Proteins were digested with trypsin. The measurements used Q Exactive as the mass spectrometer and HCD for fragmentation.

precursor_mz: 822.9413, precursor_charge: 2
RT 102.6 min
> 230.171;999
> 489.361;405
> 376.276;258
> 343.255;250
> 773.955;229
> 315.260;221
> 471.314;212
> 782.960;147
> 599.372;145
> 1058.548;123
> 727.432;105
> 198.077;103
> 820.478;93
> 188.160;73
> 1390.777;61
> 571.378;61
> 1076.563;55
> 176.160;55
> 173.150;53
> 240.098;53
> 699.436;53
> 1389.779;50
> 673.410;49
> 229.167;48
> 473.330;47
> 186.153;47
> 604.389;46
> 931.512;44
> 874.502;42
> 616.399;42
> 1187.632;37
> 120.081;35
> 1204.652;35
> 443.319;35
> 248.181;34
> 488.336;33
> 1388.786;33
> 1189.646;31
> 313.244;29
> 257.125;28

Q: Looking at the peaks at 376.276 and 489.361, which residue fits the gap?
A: A difference of 113.085 is observed; it matches leucine or isoleucine (L/I), residue mass 113.084.

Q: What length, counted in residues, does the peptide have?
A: The peptide has 9 residues.

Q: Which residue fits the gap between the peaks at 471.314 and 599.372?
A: With a residue mass of 128.059, glutamine (Q) matches the gap of 128.058.

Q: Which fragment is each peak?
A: 120.081 (imm F), 230.171 (cleaved tag), 257.125 (int. QQ), 315.260 (a1), 343.255 (b1), 376.276 (y1), 443.319 (a2), 471.314 (b2), 489.361 (y2), 571.378 (a3), 599.372 (b3), 604.389 (y3), 673.410 (y4-H3PO4), 699.436 (a4), 727.432 (b4), 773.955 (precursor-H3PO4++), 820.478 (y5-H3PO4), 874.502 (b5), 1058.548 (b7-H3PO4), 1204.652 (y8-H3PO4)

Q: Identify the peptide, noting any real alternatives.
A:
1. [+229.1629]-IQQQFS[+79.9663]DLK[+229.1629] (prob. 99%)